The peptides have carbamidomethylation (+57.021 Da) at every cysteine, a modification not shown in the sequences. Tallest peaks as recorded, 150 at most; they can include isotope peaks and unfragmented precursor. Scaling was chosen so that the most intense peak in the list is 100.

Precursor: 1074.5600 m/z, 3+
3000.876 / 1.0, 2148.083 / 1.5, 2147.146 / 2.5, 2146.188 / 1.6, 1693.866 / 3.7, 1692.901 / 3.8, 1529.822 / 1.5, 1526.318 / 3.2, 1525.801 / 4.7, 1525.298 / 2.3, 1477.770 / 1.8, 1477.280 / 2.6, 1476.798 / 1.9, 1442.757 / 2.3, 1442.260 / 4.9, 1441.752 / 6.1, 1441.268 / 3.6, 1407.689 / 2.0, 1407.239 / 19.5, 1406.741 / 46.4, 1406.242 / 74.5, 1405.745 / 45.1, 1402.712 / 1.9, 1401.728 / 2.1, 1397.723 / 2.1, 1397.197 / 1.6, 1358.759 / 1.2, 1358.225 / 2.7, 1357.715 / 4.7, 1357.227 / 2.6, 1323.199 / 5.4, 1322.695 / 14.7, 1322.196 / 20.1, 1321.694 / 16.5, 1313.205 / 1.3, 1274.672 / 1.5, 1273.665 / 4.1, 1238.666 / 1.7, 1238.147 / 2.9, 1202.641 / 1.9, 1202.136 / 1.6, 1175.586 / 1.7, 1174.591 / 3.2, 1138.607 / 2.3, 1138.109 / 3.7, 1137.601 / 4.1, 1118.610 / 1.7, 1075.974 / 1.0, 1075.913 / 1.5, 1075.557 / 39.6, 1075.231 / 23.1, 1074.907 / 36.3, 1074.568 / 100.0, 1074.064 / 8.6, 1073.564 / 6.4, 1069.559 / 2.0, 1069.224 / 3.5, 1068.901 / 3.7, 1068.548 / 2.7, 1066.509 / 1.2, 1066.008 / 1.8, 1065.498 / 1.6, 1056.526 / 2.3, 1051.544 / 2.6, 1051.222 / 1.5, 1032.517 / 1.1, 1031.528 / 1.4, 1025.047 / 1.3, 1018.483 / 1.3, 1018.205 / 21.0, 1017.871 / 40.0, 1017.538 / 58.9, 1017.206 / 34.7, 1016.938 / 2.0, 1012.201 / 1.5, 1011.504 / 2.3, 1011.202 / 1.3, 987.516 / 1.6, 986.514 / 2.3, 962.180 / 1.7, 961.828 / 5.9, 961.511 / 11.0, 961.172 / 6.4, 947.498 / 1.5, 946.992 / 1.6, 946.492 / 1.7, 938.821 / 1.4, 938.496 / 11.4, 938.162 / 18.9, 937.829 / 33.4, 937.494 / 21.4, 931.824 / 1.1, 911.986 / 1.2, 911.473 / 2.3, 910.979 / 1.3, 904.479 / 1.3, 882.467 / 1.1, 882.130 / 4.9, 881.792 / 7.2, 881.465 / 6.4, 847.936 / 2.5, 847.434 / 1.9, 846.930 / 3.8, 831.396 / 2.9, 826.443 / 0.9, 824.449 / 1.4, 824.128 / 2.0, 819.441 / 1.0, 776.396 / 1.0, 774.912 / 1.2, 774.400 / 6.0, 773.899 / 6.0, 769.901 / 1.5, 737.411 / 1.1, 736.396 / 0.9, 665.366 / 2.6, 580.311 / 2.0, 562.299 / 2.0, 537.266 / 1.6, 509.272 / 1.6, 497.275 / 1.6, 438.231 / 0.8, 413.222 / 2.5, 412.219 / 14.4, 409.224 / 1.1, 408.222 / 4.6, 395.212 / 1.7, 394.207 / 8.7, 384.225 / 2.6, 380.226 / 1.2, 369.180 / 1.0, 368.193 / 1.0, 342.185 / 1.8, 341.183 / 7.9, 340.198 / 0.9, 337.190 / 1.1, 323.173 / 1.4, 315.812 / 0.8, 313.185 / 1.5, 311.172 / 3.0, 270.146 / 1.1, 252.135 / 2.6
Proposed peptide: ATPAAPAPAAEKPVEKPGHQVTSPFVGTFYR
ID confidence: confident
PTMs: none; Molecular formula: C148H225N39O42; Theoretical neutral mass: 3220.6669 Da; Error: -2.7 ppm; Protein: Biotin carboxyl carrier protein of acetyl-CoA carboxylase (accB, Q1D0B8); Location: 104-134; Species: Myxococcus xanthus; Termini: one end was not made by the enzyme
Assigned peaks:
y8 986.514
y9(2+) 537.266
y10 1174.591
y11 1273.665
y13(2+) 769.901
y15(2+) 846.930
y18(2+) 1025.047
y20(2+) 1137.601
y21(2+) 1202.136
y24(2+) 1321.694
y25(2+) 1357.227
y26(2+) 1405.745
y27(2+) 1441.268
y28(2+) 1476.798
y29(2+) 1525.298
y29(3+) 1017.206
b3 270.146
b4 341.183
b5 412.219
b6 509.272
b7 580.311
b10 819.441
b15 1401.728
b16 1529.822
b19(2+) 910.979
b23(2+) 1118.610
y9-NH3 1056.526
y24-NH3(2+) 1313.205
y26-NH3(2+) 1397.197
b3-H2O 252.135
b4-H2O 323.173
b5-H2O 394.207
b7-H2O 562.299
a4 313.185
a5 384.225
prec-H2O(3+) 1068.548
prec-NH3(3+) 1068.901
prec(3+) 1074.568
internal-AAPA 311.172
internal-PAAP 337.190
internal-PAAE 369.180
internal-PAAEK 497.275
b4+i 342.185
b5-H2O+i 395.212
b5+i 413.222
y15(2+)+i 847.434
y15(2+)+2i 847.936
b19(2+)+i 911.473
y8+i 987.516
y29(3+)+i 1017.538
y29(3+)+2i 1017.871
y29(3+)+3i 1018.205
prec(3+)+i 1074.907
y20(2+)+i 1138.109
y20(2+)+2i 1138.607
y10+i 1175.586
y21(2+)+i 1202.641
y11+i 1274.672
y24(2+)+i 1322.196
y24(2+)+2i 1322.695
y24(2+)+3i 1323.199
y26(2+)+i 1406.242
y26(2+)+2i 1406.741
y26(2+)+3i 1407.239
y29(2+)+i 1525.801

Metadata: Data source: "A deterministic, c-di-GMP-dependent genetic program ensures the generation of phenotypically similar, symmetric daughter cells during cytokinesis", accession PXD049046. The sample was obtained from Myxococcus xanthus. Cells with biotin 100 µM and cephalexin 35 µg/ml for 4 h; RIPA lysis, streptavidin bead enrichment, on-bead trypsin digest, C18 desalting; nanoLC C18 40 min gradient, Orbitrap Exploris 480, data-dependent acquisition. Experimental condition: material: cells; treatment: biotin 100 µM and cephalexin 35 µg/ml; time: 4 h; medium: 1% CTT liquid medium; extract: streptavidin enrichment of biotinylated proteins, on-bead tryptic digest. Proteins were digested with trypsin. The spectra come from Orbitrap Exploris 480, and fragmentation was by HCD.